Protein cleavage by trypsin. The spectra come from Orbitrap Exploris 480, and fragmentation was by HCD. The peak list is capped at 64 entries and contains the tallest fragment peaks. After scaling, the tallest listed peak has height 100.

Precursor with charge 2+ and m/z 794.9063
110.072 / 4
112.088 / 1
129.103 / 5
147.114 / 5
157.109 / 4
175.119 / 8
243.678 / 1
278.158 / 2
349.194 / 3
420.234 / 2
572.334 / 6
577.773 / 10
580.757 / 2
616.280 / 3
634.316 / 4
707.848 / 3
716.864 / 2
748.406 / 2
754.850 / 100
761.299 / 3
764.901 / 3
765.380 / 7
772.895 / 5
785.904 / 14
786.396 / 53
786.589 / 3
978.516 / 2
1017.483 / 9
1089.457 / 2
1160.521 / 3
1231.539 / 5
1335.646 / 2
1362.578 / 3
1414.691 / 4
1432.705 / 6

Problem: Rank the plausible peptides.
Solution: RPGNYQATEHLFR, probability 99%

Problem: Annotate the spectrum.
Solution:
immonium H	110.072
immonium R-NH3	112.088
y1-H2O	157.109
y1	175.119
y4	572.334
b10^2	577.773
b11^2	634.316
b12^2	707.848
y12^2	716.864
precursor-H2O^2	785.904
precursor-NH3^2	786.396
b9	1017.483
y11	1335.646
b12	1414.691
y12	1432.705

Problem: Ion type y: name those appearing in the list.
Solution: y1, y4, y11 and y12.